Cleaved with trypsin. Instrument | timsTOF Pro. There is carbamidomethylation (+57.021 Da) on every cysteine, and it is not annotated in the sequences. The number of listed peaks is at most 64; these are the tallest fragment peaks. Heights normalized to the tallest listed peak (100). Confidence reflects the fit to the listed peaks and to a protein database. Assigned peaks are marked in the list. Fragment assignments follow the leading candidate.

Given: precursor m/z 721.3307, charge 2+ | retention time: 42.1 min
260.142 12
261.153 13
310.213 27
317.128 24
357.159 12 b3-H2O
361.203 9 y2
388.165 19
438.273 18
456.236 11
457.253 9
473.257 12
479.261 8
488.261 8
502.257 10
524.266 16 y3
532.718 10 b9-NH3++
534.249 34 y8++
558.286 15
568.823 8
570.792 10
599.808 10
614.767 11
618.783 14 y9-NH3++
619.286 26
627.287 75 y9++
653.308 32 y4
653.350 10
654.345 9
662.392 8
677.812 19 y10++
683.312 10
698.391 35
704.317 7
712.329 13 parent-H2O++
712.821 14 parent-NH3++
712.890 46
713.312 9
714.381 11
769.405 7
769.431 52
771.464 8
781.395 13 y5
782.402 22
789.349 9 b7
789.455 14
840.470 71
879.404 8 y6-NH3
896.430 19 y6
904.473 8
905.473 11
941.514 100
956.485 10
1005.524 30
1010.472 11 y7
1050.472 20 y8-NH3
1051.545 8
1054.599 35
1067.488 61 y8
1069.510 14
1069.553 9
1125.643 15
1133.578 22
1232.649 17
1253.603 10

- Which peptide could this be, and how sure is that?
  STWGNDKEYWR (0.99)